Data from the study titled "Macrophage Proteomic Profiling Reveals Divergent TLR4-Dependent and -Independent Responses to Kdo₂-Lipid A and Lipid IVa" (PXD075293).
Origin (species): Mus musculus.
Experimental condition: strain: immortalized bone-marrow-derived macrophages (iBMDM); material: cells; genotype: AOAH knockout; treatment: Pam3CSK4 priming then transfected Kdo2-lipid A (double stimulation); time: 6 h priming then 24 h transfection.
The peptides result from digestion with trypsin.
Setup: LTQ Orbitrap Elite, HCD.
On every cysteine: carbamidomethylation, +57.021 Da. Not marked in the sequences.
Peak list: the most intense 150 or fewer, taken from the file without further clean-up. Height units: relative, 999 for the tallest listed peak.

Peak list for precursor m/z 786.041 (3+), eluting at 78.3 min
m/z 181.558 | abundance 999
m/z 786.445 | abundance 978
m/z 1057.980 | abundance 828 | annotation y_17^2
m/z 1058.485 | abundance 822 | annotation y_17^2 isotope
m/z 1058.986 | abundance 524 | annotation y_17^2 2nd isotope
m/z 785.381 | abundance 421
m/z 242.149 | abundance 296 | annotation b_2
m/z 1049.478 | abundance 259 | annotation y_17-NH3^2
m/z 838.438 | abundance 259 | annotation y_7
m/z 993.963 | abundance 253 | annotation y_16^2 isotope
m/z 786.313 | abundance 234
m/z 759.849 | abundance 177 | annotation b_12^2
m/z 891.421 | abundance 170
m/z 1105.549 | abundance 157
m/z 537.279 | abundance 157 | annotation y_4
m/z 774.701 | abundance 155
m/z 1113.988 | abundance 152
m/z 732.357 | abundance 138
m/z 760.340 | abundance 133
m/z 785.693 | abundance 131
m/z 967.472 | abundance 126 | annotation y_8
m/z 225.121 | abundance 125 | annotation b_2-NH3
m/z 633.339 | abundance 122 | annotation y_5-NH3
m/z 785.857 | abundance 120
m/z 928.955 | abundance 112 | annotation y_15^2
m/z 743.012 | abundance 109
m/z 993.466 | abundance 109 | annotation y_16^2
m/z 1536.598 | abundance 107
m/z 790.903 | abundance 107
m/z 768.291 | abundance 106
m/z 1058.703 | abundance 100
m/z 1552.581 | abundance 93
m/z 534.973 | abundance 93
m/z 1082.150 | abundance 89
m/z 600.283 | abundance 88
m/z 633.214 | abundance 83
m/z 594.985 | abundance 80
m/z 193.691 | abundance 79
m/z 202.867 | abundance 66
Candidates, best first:
1. LQEEM(diox)LQREEAESTLQSFR - very low
Observed mass: 2355.101 Da